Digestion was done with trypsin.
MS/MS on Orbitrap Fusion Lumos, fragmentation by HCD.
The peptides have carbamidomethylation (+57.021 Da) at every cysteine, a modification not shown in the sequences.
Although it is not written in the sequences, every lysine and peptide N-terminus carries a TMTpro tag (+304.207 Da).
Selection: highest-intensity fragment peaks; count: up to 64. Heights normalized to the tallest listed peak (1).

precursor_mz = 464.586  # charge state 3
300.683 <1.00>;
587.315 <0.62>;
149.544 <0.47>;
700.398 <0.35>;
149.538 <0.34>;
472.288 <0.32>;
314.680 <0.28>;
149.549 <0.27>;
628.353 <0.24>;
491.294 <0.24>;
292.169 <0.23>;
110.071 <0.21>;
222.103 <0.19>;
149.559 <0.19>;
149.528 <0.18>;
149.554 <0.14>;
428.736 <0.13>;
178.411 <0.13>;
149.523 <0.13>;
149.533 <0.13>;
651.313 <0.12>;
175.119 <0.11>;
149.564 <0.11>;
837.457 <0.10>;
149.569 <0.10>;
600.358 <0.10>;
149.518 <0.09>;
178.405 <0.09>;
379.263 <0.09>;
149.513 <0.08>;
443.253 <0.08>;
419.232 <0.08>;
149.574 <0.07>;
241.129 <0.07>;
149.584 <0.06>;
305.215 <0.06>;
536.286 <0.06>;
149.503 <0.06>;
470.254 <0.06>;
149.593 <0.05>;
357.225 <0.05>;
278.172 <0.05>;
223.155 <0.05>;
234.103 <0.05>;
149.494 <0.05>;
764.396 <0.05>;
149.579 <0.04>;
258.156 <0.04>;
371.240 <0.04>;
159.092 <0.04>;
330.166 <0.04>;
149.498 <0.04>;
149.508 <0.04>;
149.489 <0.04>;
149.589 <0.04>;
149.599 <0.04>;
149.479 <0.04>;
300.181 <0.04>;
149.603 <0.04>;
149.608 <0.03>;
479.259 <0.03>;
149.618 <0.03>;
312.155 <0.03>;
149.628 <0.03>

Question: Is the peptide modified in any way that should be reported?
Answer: Yes. Reportable: oxidation on M7.

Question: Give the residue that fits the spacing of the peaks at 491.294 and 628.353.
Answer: Delta = 137.059; match: histidine (H) (residue mass 137.059).

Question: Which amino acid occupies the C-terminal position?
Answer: R (arginine).

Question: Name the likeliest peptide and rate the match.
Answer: {"WHIDTIM[Oxidation]R": "firm, 99%"}

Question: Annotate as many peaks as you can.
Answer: H immonium at 110.071; W immonium at 159.092; y1 at 175.119; y2-CH4SO at 258.156; tag ion at 305.215; b2^2+ at 314.680; y3-CH4SO at 371.240; b4^2+ at 428.736; prec-CH4SO^3+ at 443.253; b5-H2O^2+ at 470.254; y4-CH4SO at 472.288; b5^2+ at 479.259; b1 at 491.294; y4 at 536.286; y5-CH4SO at 587.315; a2 at 600.358; b2 at 628.353; y5 at 651.313; y6-CH4SO at 700.398; y6 at 764.396; y7-CH4SO at 837.457

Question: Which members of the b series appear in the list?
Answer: b1, b2, b4 and b5.

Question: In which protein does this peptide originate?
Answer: AP-1 complex subunit gamma-1 (AP1G1, O43747), residues 417 to 424.

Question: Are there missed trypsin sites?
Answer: None were missed.